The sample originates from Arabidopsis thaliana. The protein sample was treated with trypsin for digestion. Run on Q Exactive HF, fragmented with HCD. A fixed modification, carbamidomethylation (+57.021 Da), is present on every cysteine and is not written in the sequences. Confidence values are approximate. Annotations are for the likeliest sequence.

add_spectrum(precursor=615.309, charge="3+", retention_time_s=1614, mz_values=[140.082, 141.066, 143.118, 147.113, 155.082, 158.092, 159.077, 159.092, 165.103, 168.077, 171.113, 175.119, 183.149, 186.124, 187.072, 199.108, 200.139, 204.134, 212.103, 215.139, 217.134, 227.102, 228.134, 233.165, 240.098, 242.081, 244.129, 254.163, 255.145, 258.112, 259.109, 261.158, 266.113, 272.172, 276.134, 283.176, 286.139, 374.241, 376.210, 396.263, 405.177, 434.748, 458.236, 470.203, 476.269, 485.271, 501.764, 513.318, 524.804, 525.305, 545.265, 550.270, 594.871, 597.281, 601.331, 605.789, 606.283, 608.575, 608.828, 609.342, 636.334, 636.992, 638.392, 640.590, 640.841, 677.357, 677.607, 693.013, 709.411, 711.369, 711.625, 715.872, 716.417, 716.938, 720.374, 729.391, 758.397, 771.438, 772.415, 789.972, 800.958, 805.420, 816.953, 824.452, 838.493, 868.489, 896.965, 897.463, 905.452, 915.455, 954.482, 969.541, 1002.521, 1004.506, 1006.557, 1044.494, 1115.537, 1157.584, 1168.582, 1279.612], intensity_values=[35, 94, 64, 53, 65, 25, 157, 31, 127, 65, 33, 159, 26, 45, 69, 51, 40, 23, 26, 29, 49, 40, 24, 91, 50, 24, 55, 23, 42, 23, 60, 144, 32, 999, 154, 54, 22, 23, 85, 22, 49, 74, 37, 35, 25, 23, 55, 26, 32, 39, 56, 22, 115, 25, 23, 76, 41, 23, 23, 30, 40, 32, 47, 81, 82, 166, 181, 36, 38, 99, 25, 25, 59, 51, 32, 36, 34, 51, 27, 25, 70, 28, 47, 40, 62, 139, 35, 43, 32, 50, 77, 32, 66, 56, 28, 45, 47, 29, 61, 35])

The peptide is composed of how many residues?
Residue count: 17.

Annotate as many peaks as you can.
y1-NH3 (158.09) | y1 (175.12) | y2-H2O (254.16) | y2-NH3 (255.15) | b2-NH3 (259.11) | y2 (272.17) | b2 (276.13) | int. PGK (283.18) | int. PGKI (396.26) | b3 (405.18) | y4 (458.24) | int. PGKIE (525.31) | y5 (545.27) | y14(2+) (720.37) | y7 (729.39) | y9 (915.46) | y10 (1044.49) | b10 (1115.54) | y11 (1157.58)

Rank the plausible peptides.
FQEPGKIEGEIASADPR
Certainty: 0.90

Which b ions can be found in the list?
b2, b3 and b10.

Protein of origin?
(thale cress) hypothetical protein (AT9943_LOCUS10199, A0A7G2EIM8), residues 740 to 756; number of other genes with the same peptide: 3.

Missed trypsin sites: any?
1 found, after K6.

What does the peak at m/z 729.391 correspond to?
The annotation at m/z 729.391 is y7, which stands for the last 7 residues (IASADPR), charge 1+.